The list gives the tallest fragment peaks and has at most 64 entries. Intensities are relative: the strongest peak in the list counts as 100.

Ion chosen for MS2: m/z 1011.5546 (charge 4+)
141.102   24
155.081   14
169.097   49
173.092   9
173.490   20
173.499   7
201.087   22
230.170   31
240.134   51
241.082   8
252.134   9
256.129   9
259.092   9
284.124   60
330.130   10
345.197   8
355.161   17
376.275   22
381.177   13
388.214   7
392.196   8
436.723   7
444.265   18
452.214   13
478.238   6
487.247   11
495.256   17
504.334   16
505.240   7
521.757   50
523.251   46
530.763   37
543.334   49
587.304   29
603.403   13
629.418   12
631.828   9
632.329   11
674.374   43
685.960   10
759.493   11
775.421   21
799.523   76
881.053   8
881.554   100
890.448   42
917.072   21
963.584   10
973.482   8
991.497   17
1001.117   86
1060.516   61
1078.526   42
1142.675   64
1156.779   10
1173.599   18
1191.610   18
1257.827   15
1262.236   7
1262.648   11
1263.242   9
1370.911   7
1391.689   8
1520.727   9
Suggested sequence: (tmt)-DVVMTDTSIAEEPAAPGEPAAPFFITK(tmt)PVVQK(tmt), probability 99%
PTMs: a TMT 6/10/11-plex tag on the N-terminus, a TMT 6/10/11-plex tag on K27 and a TMT 6/10/11-plex tag on K32
Chemical formula: C176[13C]12H299N38[15N]3O54S
Explained intensity: 83%
Bonds covered: 24 of 31
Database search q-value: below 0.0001
Order not shown by the fragments: P13-A15, P16-E18, P19-A20, P22-F23, P28-V29
Annotated peaks:
141.102,int(PA-CO)
155.081,int(PG)
169.097,int(PA)
173.092,int(AE-CO)
201.087,int(AE)
230.170,intact tag
240.134,int(PAA)
241.082,int(EE-H2O)
259.092,int(EE)
284.124,int(PGE)
330.130,int(AEE)
345.197,b1
355.161,int(APGE)
376.275,y1
381.177,int(PGEP)
392.196,int(PFF)
444.265,b2
452.214,int(PGEPA)
504.334,y2
523.251,int(PAAPGE)
543.334,b3
603.403,y3
629.418,y7 2+
674.374,b4
685.960,y8 2+
759.493,y9 2+
775.421,b5
799.523,y5
881.554,y11 2+
890.448,b6
917.072,y12 2+
963.584,int(PFFITK(tmt))
973.482,b7-H2O
991.497,b7
1001.117,y14 2+
1060.516,b8-H2O
1078.526,b8
1142.675,y17 2+
1156.779,y6
1173.599,b9-H2O
1191.610,b9
1257.827,y7
1262.236,y20 2+
1262.648,b10
1370.911,y8
1391.689,b11
1520.727,b12

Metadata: The sample comes from Sus scrofa domesticus. Sample details: strain: Large White; material: myocardial tissue. Protease used: trypsin. Tandem mass spectra were obtained on Orbitrap Fusion by means of HCD fragmentation.